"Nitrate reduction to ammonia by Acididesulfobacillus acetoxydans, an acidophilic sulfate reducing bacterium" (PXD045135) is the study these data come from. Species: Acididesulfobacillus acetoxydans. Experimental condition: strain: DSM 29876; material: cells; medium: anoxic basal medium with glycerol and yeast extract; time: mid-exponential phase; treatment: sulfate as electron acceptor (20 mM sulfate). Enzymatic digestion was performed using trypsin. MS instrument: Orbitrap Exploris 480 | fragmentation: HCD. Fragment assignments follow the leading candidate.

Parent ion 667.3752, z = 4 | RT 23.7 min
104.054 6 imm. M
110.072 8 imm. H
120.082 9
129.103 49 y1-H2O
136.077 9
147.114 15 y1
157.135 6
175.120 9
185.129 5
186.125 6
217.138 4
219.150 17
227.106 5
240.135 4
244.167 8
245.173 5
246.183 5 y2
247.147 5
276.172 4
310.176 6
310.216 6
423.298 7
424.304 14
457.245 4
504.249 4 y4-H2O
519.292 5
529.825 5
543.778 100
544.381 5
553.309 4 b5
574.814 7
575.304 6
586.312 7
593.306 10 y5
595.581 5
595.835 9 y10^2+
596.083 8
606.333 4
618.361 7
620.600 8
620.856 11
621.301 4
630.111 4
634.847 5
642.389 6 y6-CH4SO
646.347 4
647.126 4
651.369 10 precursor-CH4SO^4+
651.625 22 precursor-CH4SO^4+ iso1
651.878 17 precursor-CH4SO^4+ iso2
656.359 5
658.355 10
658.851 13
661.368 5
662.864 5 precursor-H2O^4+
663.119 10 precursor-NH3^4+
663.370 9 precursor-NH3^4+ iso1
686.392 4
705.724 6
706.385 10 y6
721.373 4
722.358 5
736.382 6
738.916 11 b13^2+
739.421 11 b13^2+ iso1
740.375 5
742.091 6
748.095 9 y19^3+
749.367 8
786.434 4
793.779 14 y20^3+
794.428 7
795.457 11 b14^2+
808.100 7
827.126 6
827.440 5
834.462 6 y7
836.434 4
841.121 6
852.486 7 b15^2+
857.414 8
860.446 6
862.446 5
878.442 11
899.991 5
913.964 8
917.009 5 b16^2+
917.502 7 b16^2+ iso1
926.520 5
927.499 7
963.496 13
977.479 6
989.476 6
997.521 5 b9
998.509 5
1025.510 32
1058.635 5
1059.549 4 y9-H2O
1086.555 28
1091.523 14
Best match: STVHKDVTERLPLINEKLAM[Oxidation]EVK
Estimated probability: 0.99
Theoretical neutral mass: 2665.4473 Da
Precursor error: +9.1 ppm
Protein: Sporulation transcriptional regulator SpoIIID (DEACI_0347, A0A8S0X326)
Position in protein: 35-57
Observed mass: 2665.472 Da
Order not fixed by the main ion series: S1-V3, D6-E9, R10-L13, A19-E21